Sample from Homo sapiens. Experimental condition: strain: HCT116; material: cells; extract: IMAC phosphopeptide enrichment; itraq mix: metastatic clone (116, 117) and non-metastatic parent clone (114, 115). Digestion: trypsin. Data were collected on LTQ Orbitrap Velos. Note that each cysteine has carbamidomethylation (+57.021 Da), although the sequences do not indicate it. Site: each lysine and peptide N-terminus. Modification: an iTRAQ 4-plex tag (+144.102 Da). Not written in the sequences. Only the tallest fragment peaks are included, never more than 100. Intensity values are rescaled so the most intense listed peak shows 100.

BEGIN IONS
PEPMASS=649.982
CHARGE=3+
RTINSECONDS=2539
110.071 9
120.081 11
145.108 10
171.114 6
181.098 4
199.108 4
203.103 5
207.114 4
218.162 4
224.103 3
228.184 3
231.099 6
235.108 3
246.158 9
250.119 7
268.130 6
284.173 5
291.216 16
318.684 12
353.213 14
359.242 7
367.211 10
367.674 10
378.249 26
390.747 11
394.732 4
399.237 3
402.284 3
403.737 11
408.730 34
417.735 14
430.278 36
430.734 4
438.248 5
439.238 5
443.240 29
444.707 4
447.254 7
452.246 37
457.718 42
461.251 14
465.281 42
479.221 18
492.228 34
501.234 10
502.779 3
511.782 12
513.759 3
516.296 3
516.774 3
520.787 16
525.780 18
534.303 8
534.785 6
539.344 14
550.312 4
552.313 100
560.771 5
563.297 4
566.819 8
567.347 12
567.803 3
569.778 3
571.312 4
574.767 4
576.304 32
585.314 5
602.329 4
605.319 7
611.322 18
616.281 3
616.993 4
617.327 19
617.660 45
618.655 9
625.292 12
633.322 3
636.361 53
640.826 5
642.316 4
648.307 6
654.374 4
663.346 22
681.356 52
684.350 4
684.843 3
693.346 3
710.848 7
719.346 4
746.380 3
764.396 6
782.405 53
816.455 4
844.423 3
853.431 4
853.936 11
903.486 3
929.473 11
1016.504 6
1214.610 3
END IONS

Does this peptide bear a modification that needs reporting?
Yes. Mods: phosphorylation on S5.

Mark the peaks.
110.071: imm H, 120.081: imm F, 145.108: cleaved tag, 171.114: PT-CO internal, 181.098: PT-H2O internal, 199.108: PT internal, 203.103: TE-CO internal, 207.114: SF-CO internal, 218.162: a_1, 231.099: TE internal, 235.108: SF internal, 246.158: b_1, 284.173: b_4(2+), 291.216: y_1, 318.684: b_5-H3PO4(2+), 359.242: b_2, 367.211: b_6-H3PO4(2+), 367.674: b_5(2+), 378.249: y_2, 402.284: a_3, 417.735: b_7-H3PO4(2+), 430.278: b_3, 457.718: b_7-H2O(2+), 461.251: b_8-H3PO4(2+), 465.281: y_3, 501.234: b_8-H2O(2+), 534.303: y_4-H2O, 534.785: b_9-H3PO4(2+), 552.313: y_4, 574.767: b_9-H2O(2+), 585.314: b_10-H3PO4(2+), 617.327: prec-H3PO4(3+), 625.292: b_10-H2O(2+), 636.361: b_5-H3PO4, 642.316: y_11-H3PO4(2+), 663.346: y_5-H2O, 681.356: y_5, 693.346: b_12-H3PO4(2+), 710.848: y_12-H3PO4(2+), 764.396: y_6-H2O, 782.405: y_6, 929.473: y_7, 1016.504: y_8, 1214.610: y_10

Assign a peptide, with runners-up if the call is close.
TIAHS[Phospho]PTSFTESSSK, 99%

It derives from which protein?
Histone-lysine N-methyltransferase 2A (KMT2A, Q03164), residues 2094 to 2108.

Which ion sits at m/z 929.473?
m/z 929.473 is due to y_7, that is, the last 7 residues (FTESSSK), charge 1+.

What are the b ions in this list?
b1, b2, b3, b4 and b5.